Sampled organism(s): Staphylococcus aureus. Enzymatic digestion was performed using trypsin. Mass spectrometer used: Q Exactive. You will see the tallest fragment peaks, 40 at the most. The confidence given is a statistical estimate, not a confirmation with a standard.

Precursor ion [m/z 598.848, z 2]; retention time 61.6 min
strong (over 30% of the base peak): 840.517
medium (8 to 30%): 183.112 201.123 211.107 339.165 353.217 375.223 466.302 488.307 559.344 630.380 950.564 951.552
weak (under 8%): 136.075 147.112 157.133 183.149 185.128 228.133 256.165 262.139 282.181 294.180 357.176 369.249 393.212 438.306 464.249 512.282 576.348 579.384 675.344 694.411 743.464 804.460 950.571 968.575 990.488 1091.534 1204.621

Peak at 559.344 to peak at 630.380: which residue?
Gap: 71.036 | Match: alanine (A) | Residue mass: 71.037

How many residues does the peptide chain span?
Peptide length = 11 residues.

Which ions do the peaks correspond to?
147.112 [y1], 262.139 [y2], 375.223 [y3], 488.307 [y4], 559.344 [y5], 630.380 [y6], 743.464 [y7], 840.517 [y8], 968.575 [y9], 357.176 [b3], 950.564 [y9-H2O], 951.552 [y9-NH3], 211.107 [b2-H2O], 339.165 [b3-H2O], 804.460 [b8-H2O], 201.123 [a2], 228.133 [int(VQ)], 256.165 [int(IAA)], 282.181 [int(PIA)], 353.217 [int(PIAA)], 369.249 [int(IAAL)], 466.302 [int(PIAAL)], 579.384 [int(PIAALL)]

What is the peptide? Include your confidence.
EVQPIAALLDK - 0.99
Probable second peptide in the scan: AIEDYLTSEVYHLDK, 3+, precursor 599.30. Ions: 185.128 [b2], 512.282 [y4], 675.344 [y5], 990.488 [y8], 1091.534 [y9], 1204.621 [y10]